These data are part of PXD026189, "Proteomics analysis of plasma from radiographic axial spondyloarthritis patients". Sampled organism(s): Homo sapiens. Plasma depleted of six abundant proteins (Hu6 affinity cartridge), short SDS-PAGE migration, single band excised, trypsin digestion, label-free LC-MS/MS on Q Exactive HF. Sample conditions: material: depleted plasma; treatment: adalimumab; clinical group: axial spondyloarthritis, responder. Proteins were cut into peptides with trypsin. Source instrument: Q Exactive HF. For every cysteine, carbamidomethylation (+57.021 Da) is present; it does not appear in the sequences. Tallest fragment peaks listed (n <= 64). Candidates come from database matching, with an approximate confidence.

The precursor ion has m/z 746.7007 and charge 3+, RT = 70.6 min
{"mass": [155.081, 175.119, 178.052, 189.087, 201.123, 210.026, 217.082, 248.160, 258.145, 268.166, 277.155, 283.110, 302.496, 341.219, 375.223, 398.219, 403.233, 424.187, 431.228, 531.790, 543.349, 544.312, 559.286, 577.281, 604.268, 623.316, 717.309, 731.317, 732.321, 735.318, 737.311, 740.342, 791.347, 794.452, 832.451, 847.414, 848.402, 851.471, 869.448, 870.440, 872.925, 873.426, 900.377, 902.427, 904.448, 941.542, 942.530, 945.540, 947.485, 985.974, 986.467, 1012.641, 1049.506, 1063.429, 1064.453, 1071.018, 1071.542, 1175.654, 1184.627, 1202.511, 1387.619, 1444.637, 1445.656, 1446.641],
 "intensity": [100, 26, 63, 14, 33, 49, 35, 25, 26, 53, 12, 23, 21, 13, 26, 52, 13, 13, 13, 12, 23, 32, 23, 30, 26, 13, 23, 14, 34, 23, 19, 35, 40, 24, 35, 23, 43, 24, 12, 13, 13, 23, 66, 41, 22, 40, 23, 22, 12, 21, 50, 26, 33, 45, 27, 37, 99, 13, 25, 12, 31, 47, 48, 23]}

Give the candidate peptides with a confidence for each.
- PGLYLIHGPNLYCYSDVEK (prob. 99%)

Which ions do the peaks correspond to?
m/z 155.081: b2
m/z 900.377: y7
m/z 268.166: b3
m/z 1444.637: y12
m/z 1063.429: y8
m/z 791.347: y13++
m/z 1071.018: y18++
m/z 740.342: y6
m/z 544.312: b5
m/z 1387.619: y11
m/z 577.281: y5
m/z 375.223: y3
m/z 258.145: y2-H2O
m/z 794.452: b7
m/z 851.471: b8
m/z 985.974: y16++
m/z 403.233: a4
m/z 431.228: b4
m/z 1175.654: b11
m/z 531.790: b10++

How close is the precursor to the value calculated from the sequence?
From the calculated m/z, 746.7015, an error of -1.1 ppm follows.

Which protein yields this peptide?
Hemopexin (HPX, P02790), residues 423 to 441.

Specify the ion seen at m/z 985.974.
The peak at m/z 985.974 belongs to y16++, i.e. the last 16 residues (YLIHGPNLYCYSDVEK), charge 2+.